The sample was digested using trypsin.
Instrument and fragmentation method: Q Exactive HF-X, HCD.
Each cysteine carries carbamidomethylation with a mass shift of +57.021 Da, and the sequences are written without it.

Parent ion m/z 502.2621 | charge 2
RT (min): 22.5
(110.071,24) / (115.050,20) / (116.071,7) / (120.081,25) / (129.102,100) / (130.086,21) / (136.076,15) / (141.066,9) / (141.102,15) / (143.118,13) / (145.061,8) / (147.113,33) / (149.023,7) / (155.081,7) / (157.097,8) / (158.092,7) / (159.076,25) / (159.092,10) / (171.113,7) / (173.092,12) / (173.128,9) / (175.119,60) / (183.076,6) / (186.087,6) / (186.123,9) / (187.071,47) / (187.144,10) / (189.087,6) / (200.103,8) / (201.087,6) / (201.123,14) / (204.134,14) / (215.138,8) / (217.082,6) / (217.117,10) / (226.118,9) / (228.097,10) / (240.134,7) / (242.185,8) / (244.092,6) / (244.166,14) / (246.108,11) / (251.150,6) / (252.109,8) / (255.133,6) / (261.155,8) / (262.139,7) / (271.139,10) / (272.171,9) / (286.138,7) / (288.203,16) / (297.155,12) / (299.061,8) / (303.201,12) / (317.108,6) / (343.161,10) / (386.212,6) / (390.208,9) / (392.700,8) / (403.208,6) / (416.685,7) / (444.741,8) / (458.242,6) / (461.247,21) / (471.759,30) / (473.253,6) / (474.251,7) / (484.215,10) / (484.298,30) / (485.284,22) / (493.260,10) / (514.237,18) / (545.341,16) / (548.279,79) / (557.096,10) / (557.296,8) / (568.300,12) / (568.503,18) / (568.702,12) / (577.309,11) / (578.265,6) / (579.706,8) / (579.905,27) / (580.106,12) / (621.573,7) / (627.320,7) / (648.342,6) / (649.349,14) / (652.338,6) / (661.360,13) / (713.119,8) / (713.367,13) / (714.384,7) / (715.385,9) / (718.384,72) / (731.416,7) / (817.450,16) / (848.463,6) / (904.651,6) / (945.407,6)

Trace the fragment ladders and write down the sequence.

The precursor is at m/z 502.2621, its charge is 2+, and its neutral mass is 1002.510 Da.

Beginning at water plus a proton (19.018), read the y ions from the C-terminus:
y1 175.119: +156.101 = R
y3 390.208: +215.089 = a gap that could be N + T, or Q + S
y4 461.247: +71.039 = A
y5 548.279: +87.032 = S
y6 661.360: +113.081 = L/I
y7 718.384: +57.024 = G
y8 817.450: +99.066 = V
End of the y ladder to MH+: 186.07 = a gap that could be W, or A + D, or E + G

b ladder from the N-terminus, baseline proton = 1.007:
b 187.071: +186.064 = a gap that could be W, or A + D, or E + G
b 286.138: +99.067 = V
b 343.161: +57.023 = G

These steps get as far as [gap 186.064]VGLSA[gap 215.089]R, leaving the gaps open. I and L are not distinguished.

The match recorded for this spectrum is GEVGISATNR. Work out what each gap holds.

186.064 Da is GE, whose residues add up to 186.064.
215.089 Da is TN, whose residues add up to 215.091.
The whole peptide comes to 1002.509 Da, against 1002.510 measured.

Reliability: 0.99
Peak labels: y1-NH3 = 158.092, a2 = 159.076, y1 = 175.119, b2 = 187.071, b3 = 286.138, b4 = 343.161, y3 = 390.208, y4 = 461.247, precursor-H2O^2 = 493.260, y5 = 548.279, y6 = 661.360, y7 = 718.384, y8 = 817.450